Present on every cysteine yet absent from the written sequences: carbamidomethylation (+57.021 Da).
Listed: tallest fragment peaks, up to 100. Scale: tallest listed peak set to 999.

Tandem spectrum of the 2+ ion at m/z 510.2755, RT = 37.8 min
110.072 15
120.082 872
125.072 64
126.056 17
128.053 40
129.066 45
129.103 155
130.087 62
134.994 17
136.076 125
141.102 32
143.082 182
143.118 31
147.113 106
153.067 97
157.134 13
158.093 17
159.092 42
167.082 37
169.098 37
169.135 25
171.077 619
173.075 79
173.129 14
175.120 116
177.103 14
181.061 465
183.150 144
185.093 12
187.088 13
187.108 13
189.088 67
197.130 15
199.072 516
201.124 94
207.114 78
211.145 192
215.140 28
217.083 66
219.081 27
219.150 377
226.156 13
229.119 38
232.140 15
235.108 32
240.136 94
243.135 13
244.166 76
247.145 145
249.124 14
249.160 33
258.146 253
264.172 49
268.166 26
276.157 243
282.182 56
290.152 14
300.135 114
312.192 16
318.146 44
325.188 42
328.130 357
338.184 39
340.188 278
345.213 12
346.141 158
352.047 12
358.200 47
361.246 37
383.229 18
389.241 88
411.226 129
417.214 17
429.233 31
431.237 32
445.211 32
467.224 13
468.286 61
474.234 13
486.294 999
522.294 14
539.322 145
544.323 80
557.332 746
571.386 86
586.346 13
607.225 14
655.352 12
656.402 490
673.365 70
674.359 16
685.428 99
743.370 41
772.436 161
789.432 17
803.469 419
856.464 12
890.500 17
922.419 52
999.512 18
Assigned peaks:
immonium F 120.082
y1-H2O 129.103
y1-NH3 130.087
internal AP-CO 141.102
y1 147.113
internal AP 169.098
internal PL-CO 183.150
a2 189.088
b2-H2O 199.072
internal SF-CO 207.114
internal PL 211.145
internal LE-CO 215.140
b2 217.083
internal FV-CO 219.150
internal SF 235.108
internal LE 243.135
internal FV 247.145
y2-H2O 258.146
internal VAP 268.166
y2 276.157
internal APL 282.182
internal PLE 340.188
b3-H2O 346.141
y3 389.241
internal APLE 411.226
b4-H2O 445.211
y4-H2O 468.286
y4 486.294
y5-H2O 539.322
y5 557.332
y6 656.402
y7 803.469
y8 890.500
Putative peptide: [Acetyl]-SSFVAPLEK
Est. probability: 99%
Next best: none close
Mods: acetylation on the N-terminus
Mass error: +2.9 ppm
Observed mass: 1018.536 Da
Order taken from the database: none

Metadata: Organism(s): Homo sapiens. Proteolysis: trypsin. The method of fragmentation was HCD.